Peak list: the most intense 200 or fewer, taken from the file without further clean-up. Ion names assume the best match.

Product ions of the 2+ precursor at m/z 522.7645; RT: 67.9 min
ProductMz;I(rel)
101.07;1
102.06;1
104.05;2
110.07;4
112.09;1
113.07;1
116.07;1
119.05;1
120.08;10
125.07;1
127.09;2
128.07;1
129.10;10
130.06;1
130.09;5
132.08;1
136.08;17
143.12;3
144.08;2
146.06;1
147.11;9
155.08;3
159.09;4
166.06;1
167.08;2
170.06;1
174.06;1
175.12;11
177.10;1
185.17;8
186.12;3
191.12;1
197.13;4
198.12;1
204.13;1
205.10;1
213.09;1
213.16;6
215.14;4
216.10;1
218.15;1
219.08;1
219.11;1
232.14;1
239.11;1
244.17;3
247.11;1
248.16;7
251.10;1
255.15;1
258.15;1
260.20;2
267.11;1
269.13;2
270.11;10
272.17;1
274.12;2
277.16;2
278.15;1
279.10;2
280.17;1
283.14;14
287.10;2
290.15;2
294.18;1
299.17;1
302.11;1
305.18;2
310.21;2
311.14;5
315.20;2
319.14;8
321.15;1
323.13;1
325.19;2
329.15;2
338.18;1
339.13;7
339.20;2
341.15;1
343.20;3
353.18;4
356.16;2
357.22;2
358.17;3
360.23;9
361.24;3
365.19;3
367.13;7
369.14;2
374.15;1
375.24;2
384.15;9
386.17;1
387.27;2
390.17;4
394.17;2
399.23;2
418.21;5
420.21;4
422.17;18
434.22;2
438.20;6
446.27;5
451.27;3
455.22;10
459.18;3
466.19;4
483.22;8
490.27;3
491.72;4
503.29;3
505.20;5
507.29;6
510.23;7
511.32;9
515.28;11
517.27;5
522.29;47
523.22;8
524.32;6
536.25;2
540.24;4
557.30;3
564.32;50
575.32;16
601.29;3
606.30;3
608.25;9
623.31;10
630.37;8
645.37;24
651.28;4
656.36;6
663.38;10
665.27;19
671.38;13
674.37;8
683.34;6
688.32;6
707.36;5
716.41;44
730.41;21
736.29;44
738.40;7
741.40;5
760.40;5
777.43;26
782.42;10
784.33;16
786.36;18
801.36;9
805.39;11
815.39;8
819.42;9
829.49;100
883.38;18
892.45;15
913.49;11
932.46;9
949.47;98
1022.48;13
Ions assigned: y1 at 147.11, y2 at 248.16, y3 at 361.24, y5 at 671.38, y7 at 913.49, b3 at 374.15, y1-H2O at 129.10, y1-NH3 at 130.09, y6-NH3 at 782.42, imm. Q at 101.07, imm. M at 104.05, imm. F at 120.08, imm. Y at 136.08
Peptide call: MNQFYLTK
Match probability: 0.90
Modified residues: none; Theoretical neutral mass: 1043.5110 Da; Mass error: +3.3 ppm; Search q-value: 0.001; Source protein: ubiquitinyl hydrolase 1 (BN1205_025850, B9PHR9); Residues: 191-198; Taxon: Toxoplasma gondii; Order not fixed by the main ion series: N2-Q3, F4-Y5
Probably mixed in: IVLAAQAISR/2 at m/z 521.33, with y1 at 175.12, b2 at 213.16, y3 at 375.24, y4 at 446.27, y6 at 645.37, y7 at 716.41, y8 at 829.49

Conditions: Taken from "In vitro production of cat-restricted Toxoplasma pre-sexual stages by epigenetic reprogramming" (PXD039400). The study covers Homo sapiens and Toxoplasma gondii RH. Conditions of this sample: strain: RH AP2XII-1 mAID / AP2XI-2 mAID; material: infected human foreskin fibroblast cells; genotype: AP2XII-1 and AP2XI-2 conditional double knockdown (auxin-inducible degron); treatment: indole-3-acetic acid (AP2 depletion); time: 48 h; medium: DMEM with 10% fetal bovine serum. The protease here was trypsin. Instrument used: Q Exactive HF.